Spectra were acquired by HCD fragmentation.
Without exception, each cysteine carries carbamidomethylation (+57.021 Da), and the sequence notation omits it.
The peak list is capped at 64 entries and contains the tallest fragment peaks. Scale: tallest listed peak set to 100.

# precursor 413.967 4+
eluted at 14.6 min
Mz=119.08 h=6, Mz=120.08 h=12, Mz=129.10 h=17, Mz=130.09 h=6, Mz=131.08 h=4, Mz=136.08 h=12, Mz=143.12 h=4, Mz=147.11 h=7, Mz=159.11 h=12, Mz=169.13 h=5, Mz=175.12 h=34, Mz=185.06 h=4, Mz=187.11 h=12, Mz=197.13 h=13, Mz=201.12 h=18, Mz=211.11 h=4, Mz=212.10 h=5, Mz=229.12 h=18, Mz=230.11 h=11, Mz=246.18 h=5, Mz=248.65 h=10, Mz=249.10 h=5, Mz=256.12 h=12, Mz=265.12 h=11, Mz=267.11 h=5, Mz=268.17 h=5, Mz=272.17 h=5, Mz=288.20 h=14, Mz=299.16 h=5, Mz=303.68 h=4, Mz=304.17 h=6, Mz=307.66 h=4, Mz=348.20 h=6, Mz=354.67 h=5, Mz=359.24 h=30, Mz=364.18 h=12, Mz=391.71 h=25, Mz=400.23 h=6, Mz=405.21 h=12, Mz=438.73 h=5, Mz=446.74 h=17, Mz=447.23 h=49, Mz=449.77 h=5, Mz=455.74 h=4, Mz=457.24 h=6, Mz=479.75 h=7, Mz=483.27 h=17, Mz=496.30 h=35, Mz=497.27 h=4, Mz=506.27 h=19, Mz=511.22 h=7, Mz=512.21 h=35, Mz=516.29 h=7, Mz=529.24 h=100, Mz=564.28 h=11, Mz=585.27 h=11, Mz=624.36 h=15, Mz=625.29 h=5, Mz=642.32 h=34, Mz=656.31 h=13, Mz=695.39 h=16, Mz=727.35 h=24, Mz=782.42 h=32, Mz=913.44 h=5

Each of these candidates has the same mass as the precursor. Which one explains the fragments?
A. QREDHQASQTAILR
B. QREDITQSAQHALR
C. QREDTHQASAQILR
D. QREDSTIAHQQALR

Answer: B
b and y ions matched in the spectrum: 4 for A, 16 for B, 4 for C and 5 for D.

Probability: 0.99
Identified fragments: 175.12 is y1; 201.12 is DI-CO internal; 212.10 is TQ-H2O internal; 229.12 is DI internal; 230.11 is TQ internal; 248.65 is y4++; 256.12 is b4-H2O++; 265.12 is b4++; 288.20 is y2; 304.17 is y8+++; 348.20 is y6++; 359.24 is y3; 391.71 is y7++; 446.74 is y8-H2O++; 447.23 is y8-NH3++; 455.74 is y8++; 496.30 is y4; 497.27 is y9-H2O++; 506.27 is y9++; 511.22 is b4-H2O; 512.21 is b4-NH3; 529.24 is b4; 624.36 is y5; 625.29 is b5-NH3; 642.32 is b5; 695.39 is y6; 782.42 is y7